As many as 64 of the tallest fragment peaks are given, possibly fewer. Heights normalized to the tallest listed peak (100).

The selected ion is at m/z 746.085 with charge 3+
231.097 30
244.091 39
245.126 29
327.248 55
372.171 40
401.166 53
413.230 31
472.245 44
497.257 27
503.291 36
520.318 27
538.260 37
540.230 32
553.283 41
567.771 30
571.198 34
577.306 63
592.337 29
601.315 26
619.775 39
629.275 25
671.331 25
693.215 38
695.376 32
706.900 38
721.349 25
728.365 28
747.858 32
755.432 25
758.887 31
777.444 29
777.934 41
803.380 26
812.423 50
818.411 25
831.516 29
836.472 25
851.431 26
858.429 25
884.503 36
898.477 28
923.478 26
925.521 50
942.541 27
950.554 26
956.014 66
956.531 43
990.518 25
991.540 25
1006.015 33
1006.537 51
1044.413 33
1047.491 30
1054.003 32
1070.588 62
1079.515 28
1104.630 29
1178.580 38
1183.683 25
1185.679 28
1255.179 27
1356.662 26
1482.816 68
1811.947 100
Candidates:
1. IVIVEEAAEVLEAHTIATLSK (90%)
Elemental formula: C100H170N24O33 | Matched intensity: 17% | Backbone bonds with an ion: 6 of 20 | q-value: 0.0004 | Protein match: NFX1-type zinc finger-containing protein 1 (Znfx1, Q8R151) | Organism: Mus musculus | Measured neutral mass: 2235.233 Da | Order not fixed by the main ion series: I1-I3, A8-V10, E12-K21
Peak annotations:
  1811.947 y17
  1482.816 y14
  956.014 y18++
  1070.588 y10
  777.444 y15++
  592.337 y11++
  1183.683 y11

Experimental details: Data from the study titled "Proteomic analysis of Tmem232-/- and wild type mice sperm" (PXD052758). Organism of origin: Mus musculus. Sample conditions: material: sperm from caudal epididymis; time: 8 weeks old; multiplexed genotypes: Tmem232 knockout and wild type. Protease: trypsin. What were the spectra measured on? timsTOF Pro. The peak lists were processed by MaxQuant, which moves fragments of known charge to their 1+ m/z.